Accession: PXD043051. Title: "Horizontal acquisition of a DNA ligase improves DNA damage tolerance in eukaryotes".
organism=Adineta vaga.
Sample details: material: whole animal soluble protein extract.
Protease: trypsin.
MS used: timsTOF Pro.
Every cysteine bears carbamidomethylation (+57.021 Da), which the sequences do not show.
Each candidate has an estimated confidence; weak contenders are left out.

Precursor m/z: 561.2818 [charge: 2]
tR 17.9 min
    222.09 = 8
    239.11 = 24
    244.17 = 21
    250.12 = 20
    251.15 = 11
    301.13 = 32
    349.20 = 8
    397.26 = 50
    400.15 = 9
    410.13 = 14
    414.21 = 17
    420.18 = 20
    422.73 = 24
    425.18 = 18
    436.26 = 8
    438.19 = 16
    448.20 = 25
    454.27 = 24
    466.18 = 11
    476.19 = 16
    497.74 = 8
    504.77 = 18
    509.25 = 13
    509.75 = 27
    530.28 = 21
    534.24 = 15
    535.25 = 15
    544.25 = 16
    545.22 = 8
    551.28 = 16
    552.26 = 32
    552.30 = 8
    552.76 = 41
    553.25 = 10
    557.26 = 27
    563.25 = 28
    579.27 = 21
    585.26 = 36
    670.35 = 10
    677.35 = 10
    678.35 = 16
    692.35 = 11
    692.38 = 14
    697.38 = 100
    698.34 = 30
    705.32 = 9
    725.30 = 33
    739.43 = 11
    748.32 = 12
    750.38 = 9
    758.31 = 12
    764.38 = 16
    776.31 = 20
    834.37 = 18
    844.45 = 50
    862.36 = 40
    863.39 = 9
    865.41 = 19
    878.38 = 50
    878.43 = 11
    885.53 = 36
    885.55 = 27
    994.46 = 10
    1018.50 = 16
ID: NYFHYHIK (favoured)
Precursor neutral mass: 1120.549 Da
Annotated peaks: 697.38 = y5, 844.45 = y6, 397.26 = y3, 862.36 = b6, 585.26 = internal FHYH, 725.30 = b5, 448.20 = internal YFH, 422.73 = y6 2+, 250.12 = a2, 834.37 = a6, 425.18 = b3, 414.21 = y6-NH3 2+, 438.19 = internal HYH, 551.28 = internal HYHI, 545.22 = b4-NH3, 349.20 = y5 2+